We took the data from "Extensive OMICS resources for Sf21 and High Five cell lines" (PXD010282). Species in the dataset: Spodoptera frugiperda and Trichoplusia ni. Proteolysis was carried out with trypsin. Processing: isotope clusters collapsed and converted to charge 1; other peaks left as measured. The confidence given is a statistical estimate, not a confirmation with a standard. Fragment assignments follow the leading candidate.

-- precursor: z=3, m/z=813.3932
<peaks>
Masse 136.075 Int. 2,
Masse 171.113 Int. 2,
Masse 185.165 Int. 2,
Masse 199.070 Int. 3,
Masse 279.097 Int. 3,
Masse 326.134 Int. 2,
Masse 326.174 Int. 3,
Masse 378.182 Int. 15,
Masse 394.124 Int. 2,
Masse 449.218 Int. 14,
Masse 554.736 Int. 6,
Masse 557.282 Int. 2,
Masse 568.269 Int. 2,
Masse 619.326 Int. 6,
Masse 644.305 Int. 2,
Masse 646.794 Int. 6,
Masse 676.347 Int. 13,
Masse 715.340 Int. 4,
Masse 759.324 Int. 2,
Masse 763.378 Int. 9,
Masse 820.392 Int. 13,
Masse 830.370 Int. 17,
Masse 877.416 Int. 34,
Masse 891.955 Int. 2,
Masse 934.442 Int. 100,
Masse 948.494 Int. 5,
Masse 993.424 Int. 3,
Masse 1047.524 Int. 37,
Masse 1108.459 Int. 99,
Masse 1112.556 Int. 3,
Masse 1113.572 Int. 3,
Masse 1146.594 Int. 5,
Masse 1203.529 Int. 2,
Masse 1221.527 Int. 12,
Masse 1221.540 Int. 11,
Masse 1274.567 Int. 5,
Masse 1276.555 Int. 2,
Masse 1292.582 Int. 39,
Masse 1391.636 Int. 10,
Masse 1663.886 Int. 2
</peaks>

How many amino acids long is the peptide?
Peptide length = 25 residues.

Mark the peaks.
136.08	Imm-Y
171.11	internal-AV
279.10	internal-DY
326.17	internal-PID
378.18	y3
394.12	internal-DYD
449.22	y4
568.27	b6
619.33	y6
644.31	internal-PIDGNF
676.35	y7
715.34	b7
763.38	y8
820.39	y9
830.37	b8
877.42	y10
934.44	y11
993.42	b9
1047.52	y12
1108.46	b10
1146.59	y13
1203.53	b11-H2O
1221.54	b11
1274.57	b12-H2O
1292.58	b12
1391.64	b13

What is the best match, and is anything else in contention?
APIDGNFDYDLAVIGGGSGGLAC[Carbamidomethyl]AK (confidence 99%)

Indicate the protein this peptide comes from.
thioredoxin-disulfide reductase (NADPH) (LOC118267036, A0A9R0E5R7, Spodoptera frugiperda), residues 2 to 26 (not unique: other genes encoding it, 1).

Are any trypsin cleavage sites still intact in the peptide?
Count: 0.

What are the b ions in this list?
b6, b7, b8, b9, b10, b11, b12 and b13.

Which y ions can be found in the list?
y3, y4, y6, y7, y8, y9, y10, y11, y12 and y13.